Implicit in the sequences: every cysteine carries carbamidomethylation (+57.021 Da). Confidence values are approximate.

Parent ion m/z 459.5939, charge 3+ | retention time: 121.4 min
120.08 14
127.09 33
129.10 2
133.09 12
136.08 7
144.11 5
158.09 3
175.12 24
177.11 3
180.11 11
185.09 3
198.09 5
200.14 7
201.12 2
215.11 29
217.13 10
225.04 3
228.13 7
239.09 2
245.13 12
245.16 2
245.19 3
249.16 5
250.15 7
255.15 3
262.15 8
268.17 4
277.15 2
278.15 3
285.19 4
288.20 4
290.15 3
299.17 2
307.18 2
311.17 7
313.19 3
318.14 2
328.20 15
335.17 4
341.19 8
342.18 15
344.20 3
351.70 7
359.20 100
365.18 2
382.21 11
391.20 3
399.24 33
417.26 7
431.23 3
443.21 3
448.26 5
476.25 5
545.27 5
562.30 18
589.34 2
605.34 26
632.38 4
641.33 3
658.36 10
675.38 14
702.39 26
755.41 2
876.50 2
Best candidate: NLK(carb)YLPFVPSR, probable; alternatively (carb)-NLKYLPFVPSR, outside chance
The doubt is over which residue is modified.
Modified residues: carbamylation on K3; Molecular formula: C65H101N17O16; Calculated monoisotopic mass: 1375.7612 Da; Error: -1.0 ppm; Share of listed intensity explained: 67%; Bond coverage: 8 of 10; Organism: Homo sapiens; Observed mass: 1375.760 Da; Residues the ladder does not order: N1-L2, F7-V8
Peak annotations (best match):
120.08: immonium F
136.08: immonium Y
158.09: y1-NH3
175.12: y1
180.11: y3^2+
185.09: int PS
200.14: a2
228.13: b2
245.13: y2-NH3
249.16: int YL-CO
262.15: y2
277.15: int YL
285.19: int LK(carb)
307.18: int K(carb)Y-CO
335.17: int K(carb)Y
341.19: y3-H2O
342.18: y3-NH3
344.20: int PFV
351.70: y6^2+
359.20: y3
382.21: b3-NH3
399.24: b3
431.23: int FVPS
448.26: int LK(carb)Y
545.27: b4-NH3
562.30: b4
605.34: y5
658.36: b5-NH3
675.38: b5
702.39: y6
755.41: b6-NH3

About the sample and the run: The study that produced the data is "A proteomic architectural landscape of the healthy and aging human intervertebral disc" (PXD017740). The sample was sourced from Homo sapiens. Recorded for this sample: material: intervertebral disc; extract: 4M guanidine hydrochloride extract, tryptic peptides; fraction: high pH reversed-phase fraction 2. The digest was prepared with trypsin. Acquired on Orbitrap Fusion Lumos with HCD.